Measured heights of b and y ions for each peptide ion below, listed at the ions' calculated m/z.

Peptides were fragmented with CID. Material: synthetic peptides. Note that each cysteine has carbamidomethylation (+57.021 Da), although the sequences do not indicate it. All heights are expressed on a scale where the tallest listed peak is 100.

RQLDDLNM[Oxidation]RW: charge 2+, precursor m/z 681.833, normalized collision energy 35
205.097 1 y(1)+
285.167 2 b(2)+
314.656 1 b(5)++
361.198 2 y(2)+
368.184 1 y(5)++
371.198 2 b(6)++
398.251 4 b(3)+
428.220 1 b(7)++
501.737 1 b(8)++
508.234 2 y(3)+
513.278 87 b(4)+
539.753 3 y(8)++
579.788 19 b(9)++
622.277 2 y(4)+
628.305 100 b(5)+
735.361 53 y(5)+
741.389 5 b(6)+
850.388 48 y(6)+
855.432 7 b(7)+
965.415 3 y(7)+
1002.467 3 b(8)+
1078.499 3 y(8)+
1158.568 1 b(9)+
1206.557 4 y(9)+

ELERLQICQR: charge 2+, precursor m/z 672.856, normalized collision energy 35
243.134 2 b(2)+
303.178 4 y(2)+
321.184 1 b(5)++
372.177 1 b(3)+
385.214 3 b(6)++
409.221 1 y(6)++
463.208 23 y(3)+
487.272 71 y(7)++
521.771 2 b(8)++
528.278 11 b(4)+
551.793 5 y(8)++
576.292 26 y(4)+
608.335 100 y(9)++
641.362 14 b(5)+
704.351 28 y(5)+
769.420 16 b(6)+
817.435 35 y(6)+
882.504 22 b(7)+
1042.535 9 b(8)+
1102.579 1 y(8)+
1170.594 15 b(9)+
1215.663 1 y(9)+

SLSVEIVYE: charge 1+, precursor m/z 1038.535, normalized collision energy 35
311.124 5 y(2)+
387.224 1 b(4)+
516.266 14 b(5)+
523.276 29 y(4)+
629.350 24 b(6)+
652.319 6 y(5)+
728.419 43 b(7)+
751.387 5 y(6)+
838.419 16 y(7)+
891.482 100 b(8)+

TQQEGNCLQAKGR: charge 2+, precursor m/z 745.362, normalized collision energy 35
230.114 8 b(2)+
232.140 19 y(2)+
358.172 8 b(3)+
360.235 27 y(3)+
431.272 46 y(4)+
473.748 2 y(8)++
487.215 10 b(4)+
502.259 8 y(9)++
544.236 2 b(5)+
559.331 28 y(5)+
566.780 4 y(10)++
630.809 37 y(11)++
658.279 7 b(6)+
658.307 7 b(12)++
672.415 30 y(6)+
818.310 4 b(7)+
832.446 20 y(7)+
931.394 2 b(8)+
946.489 20 y(8)+
1003.510 100 y(9)+
1059.452 12 b(9)+
1130.490 10 b(10)+
1132.553 48 y(10)+
1258.584 17 b(11)+
1260.611 47 y(11)+
1315.606 6 b(12)+

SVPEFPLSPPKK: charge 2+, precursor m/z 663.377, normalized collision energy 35
187.108 1 b(2)+
275.208 1 y(2)+
284.160 1 b(3)+
372.261 1 y(3)+
383.745 1 y(7)++
413.203 1 b(4)+
457.279 1 y(8)++
469.313 3 y(4)+
521.800 1 y(9)++
556.345 1 y(5)+
560.271 1 b(5)+
570.327 100 y(10)++
590.324 1 b(11)++
619.861 1 y(11)++
669.429 1 y(6)+
766.482 6 y(7)+
770.408 1 b(7)+
857.440 1 b(8)+
913.551 3 y(8)+
954.493 1 b(9)+
1042.593 1 y(9)+
1051.546 1 b(10)+
1139.646 4 y(10)+
1179.641 1 b(11)+

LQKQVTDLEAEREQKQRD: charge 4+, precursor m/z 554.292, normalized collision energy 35
182.771 1 y(4)+++
225.458 5 y(5)+++
242.150 11 b(2)+
290.146 2 y(2)+
299.190 1 b(5)++
320.505 9 y(7)+++
337.683 6 y(5)++
349.713 2 b(6)++
363.520 1 y(8)+++
370.245 2 b(3)+
387.199 6 y(9)+++
402.204 1 y(6)++
407.227 10 b(7)++
418.204 4 y(3)+
430.213 6 y(10)+++
463.769 6 b(8)++
467.908 55 y(11)+++
471.256 1 b(12)+++
480.254 7 y(7)++
498.303 5 b(4)+
506.250 19 y(12)+++
514.270 4 b(13)+++
528.290 4 b(9)++
539.932 11 y(13)+++
544.776 4 y(8)++
563.809 1 b(10)++
572.955 7 y(14)+++
580.294 52 y(9)++
597.372 4 b(5)+
599.655 3 b(15)+++
615.641 10 y(15)+++
628.330 1 b(11)++
642.341 1 b(16)+++
644.816 100 y(10)++
674.358 2 y(5)+
694.375 1 b(17)+++
698.420 4 b(6)+
701.358 61 y(11)++
706.381 2 b(12)++
758.871 57 y(12)++
770.902 15 b(13)++
803.401 1 y(6)+
809.395 21 y(13)++
813.446 11 b(7)+
834.931 2 b(14)++
858.929 3 y(14)++
898.979 1 b(15)++
922.958 14 y(15)++
926.531 2 b(8)+
959.502 1 y(7)+
1055.573 1 b(9)+
1126.610 1 b(10)+
1255.653 1 b(11)+

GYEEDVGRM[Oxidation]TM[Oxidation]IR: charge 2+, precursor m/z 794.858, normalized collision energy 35
288.203 4 y(2)+
350.135 1 b(3)+
420.215 2 y(6)++
435.238 7 y(3)+
448.726 2 y(7)++
479.177 2 b(4)+
498.260 100 y(8)++
527.219 1 b(9)++
536.286 4 y(4)+
555.773 16 y(9)++
577.743 2 b(10)++
594.204 6 b(5)+
620.295 24 y(10)++
651.260 2 b(11)++
683.321 6 y(5)+
693.273 7 b(6)+
707.802 3 b(12)++
750.294 18 b(7)+
766.348 7 y(12)++
839.423 1 y(6)+
896.444 1 y(7)+
906.395 9 b(8)+
995.513 1 y(8)+
1053.431 3 b(9)+
1110.539 1 y(9)+
1154.478 3 b(10)+
1239.582 1 y(10)+
1301.514 2 b(11)+
1368.625 2 y(11)+
1414.598 9 b(12)+

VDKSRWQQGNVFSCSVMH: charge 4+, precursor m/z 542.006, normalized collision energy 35
156.077 1 y(1)+
172.102 1 b(3)++
193.596 1 y(3)++
196.115 1 b(5)+++
215.103 1 b(2)+
237.112 1 y(4)++
258.142 1 b(6)+++
287.117 2 y(2)+
317.128 2 y(5)++
343.198 1 b(3)+
343.514 1 b(8)+++
360.644 10 y(6)++
386.186 3 y(3)+
400.535 3 b(10)+++
430.230 1 b(4)+
433.558 5 b(11)+++
434.178 10 y(7)++
473.218 16 y(4)+
482.581 14 b(12)+++
483.712 11 y(8)++
511.592 19 b(13)+++
514.767 16 b(8)++
564.935 5 b(14)+++
569.244 4 y(10)++
579.265 3 y(14)+++
586.331 1 b(5)+
593.946 3 b(15)+++
600.299 13 b(10)++
608.275 2 y(15)+++
626.969 3 b(16)+++
633.248 13 y(5)+
633.274 13 y(11)++
649.834 100 b(11)++
650.974 23 y(16)+++
670.649 4 b(17)+++
689.316 2 y(17)+++
697.303 4 y(12)++
720.280 29 y(6)+
723.368 20 b(12)++
766.884 6 b(13)++
772.410 1 b(6)+
790.343 1 y(13)++
846.899 2 b(14)++
867.349 2 y(7)+
868.393 1 y(14)++
890.415 1 b(15)++
900.469 1 b(7)+
939.949 1 b(16)++
1033.470 1 y(17)++
1080.460 1 y(9)+

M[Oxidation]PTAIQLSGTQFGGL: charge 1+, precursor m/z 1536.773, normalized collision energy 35
521.272 6 y(5)+
530.264 8 b(5)+
622.320 3 y(6)+
658.323 13 b(6)+
679.341 10 y(7)+
766.373 25 y(8)+
771.407 39 b(7)+
858.439 38 b(8)+
879.457 41 y(9)+
915.460 18 b(9)+
1007.516 72 y(10)+
1016.508 28 b(10)+
1120.600 28 y(11)+
1144.567 55 b(11)+
1191.637 27 y(12)+
1291.635 100 b(12)+
1292.684 41 y(13)+
1348.657 40 b(13)+
1389.737 9 y(14)+
1405.678 57 b(14)+